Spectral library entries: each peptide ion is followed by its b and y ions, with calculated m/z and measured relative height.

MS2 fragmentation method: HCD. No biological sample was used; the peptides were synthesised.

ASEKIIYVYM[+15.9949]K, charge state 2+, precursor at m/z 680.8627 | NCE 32
147.113: 44 [y(1)]
159.076: 18 [b(2)]
288.119: 13 [b(3)]
294.148: 79 [y(2)]
416.214: 41 [b(4)]
457.212: 95 [y(3)]
529.298: 100 [b(5)]
537.307: 21 [y(8)(2+)]
556.280: 37 [y(4)]
642.382: 41 [b(6)]
645.344: 15 [y(10)(2+)]
719.343: 73 [y(5)]
805.445: 46 [b(7)]
832.427: 99 [y(6)]
904.514: 64 [b(8)]
945.511: 79 [y(7)]
1067.577: 29 [b(9)]
1073.606: 17 [y(8)]
1202.649: 3 [y(9)]

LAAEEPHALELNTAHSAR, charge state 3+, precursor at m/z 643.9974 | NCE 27
175.119: 2 [y(1)]
185.128: 41 [b(2)]
235.627: 2 [y(4)(2+)]
256.166: 9 [b(3)]
333.188: 4 [y(3)]
385.208: 7 [b(4)]
435.233: 4 [y(8)(2+)]
470.247: 11 [y(4)]
514.251: 7 [b(5)]
531.267: 2 [b(10)(2+)]
541.284: 7 [y(5)]
591.815: 4 [y(11)(2+)]
642.332: 4 [y(6)]
660.344: 9 [y(12)(2+)]
708.871: 67 [y(13)(2+)]
748.362: 2 [b(7)]
756.375: 7 [y(7)]
773.392: 15 [y(14)(2+)]
819.400: 2 [b(8)]
837.913: 26 [y(15)(2+)]
869.459: 4 [y(8)]
873.432: 100 [y(16)(2+)]
908.950: 43 [y(17)(2+)]
998.501: 4 [y(9)]
1061.526: 4 [b(10)]
1111.585: 4 [y(10)]
1182.623: 2 [y(11)]

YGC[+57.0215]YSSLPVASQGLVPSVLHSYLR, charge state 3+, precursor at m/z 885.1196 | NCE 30
175.119: 3 [y(1)]
221.092: 2 [b(2)]
381.123: 18 [b(3)]
451.266: 1 [y(3)]
536.301: 18 [y(9)(2+)]
538.298: 7 [y(4)]
585.835: 3 [y(10)(2+)]
675.357: 8 [y(5)]
778.433: 2 [y(14)(2+)]
788.441: 8 [y(6)]
813.952: 4 [y(15)(2+)]
831.334: 4 [b(7)]
912.012: 31 [y(17)(2+)]
968.554: 3 [y(18)(2+)]
974.542: 5 [y(8)]
1055.586: 5 [y(20)(2+)]
1071.595: 100 [y(9)]
1137.118: 3 [y(21)(2+)]
1170.663: 15 [y(10)]
1283.747: 4 [y(11)]
1340.769: 10 [y(12)]
1370.604: 2 [b(13)]
1468.827: 3 [y(13)]
1555.859: 4 [y(14)]
1626.896: 3 [y(15)]

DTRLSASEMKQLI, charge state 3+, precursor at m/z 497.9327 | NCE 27
132.102: 100 [y(1)]
217.082: 11 [b(2)]
245.186: 11 [y(2)]
322.672: 5 [b(6)(2+)]
366.188: 8 [b(7)(2+)]
424.731: 5 [y(7)(2+)]
486.267: 26 [b(4)]
501.340: 12 [y(4)]
560.277: 9 [b(10)(2+)]
573.299: 16 [b(5)]
624.306: 63 [b(11)(2+)]
632.380: 36 [y(5)]
638.358: 9 [y(11)(2+)]
644.336: 47 [b(6)]
680.848: 78 [b(12)(2+)]
731.368: 14 [b(7)]
761.423: 11 [y(6)]
848.455: 7 [y(7)]
860.411: 18 [b(8)]
991.451: 25 [b(9)]
1119.546: 13 [b(10)]

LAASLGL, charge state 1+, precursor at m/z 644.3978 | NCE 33
132.102: 6 [y(1)]
185.128: 94 [b(2)]
189.123: 36 [y(2)]
256.166: 57 [b(3)]
302.207: 30 [y(3)]
343.198: 100 [b(4)]
389.239: 17 [y(4)]
456.282: 22 [b(5)]
460.277: 11 [y(5)]
513.303: 14 [b(6)]
531.314: 3 [y(6)]

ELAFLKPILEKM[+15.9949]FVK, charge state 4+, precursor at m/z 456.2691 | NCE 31
147.113: 25 [y(1)]
197.128: 87 [y(3)(2+)]
243.134: 5 [b(2)]
246.181: 6 [y(2)]
334.694: 6 [y(5)(2+)]
374.219: 9 [y(9)(3+)]
393.250: 3 [y(3)]
399.215: 3 [y(6)(2+)]
416.918: 6 [y(10)(3+)]
428.264: 2 [b(11)(3+)]
454.612: 17 [y(11)(3+)]
455.757: 12 [y(7)(2+)]
456.781: 10 [b(8)(2+)]
503.635: 60 [y(12)(3+)]
512.299: 10 [y(8)(2+)]
527.314: 60 [y(13)(3+)]
540.285: 9 [y(4)]
560.825: 100 [y(9)(2+)]
565.009: 2 [y(14)(3+)]
624.873: 36 [y(10)(2+)]
668.380: 13 [y(5)]
681.415: 23 [y(11)(2+)]
754.949: 7 [y(12)(2+)]
797.423: 15 [y(6)]
910.507: 19 [y(7)]
1023.591: 2 [y(8)]
1120.643: 13 [y(9)]

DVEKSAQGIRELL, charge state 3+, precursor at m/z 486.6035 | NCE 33
132.102: 100 [y(1)]
215.103: 40 [b(2)]
245.186: 9 [y(2)]
344.145: 6 [b(3)]
472.240: 3 [b(4)]
530.330: 23 [y(4)]
557.833: 17 [y(10)(2+)]
559.272: 3 [b(5)]
607.312: 23 [b(11)(2+)]
622.354: 31 [y(11)(2+)]
630.309: 3 [b(6)]
643.414: 11 [y(5)]
700.435: 60 [y(6)]
828.494: 11 [y(7)]
899.531: 11 [y(8)]
986.563: 23 [y(9)]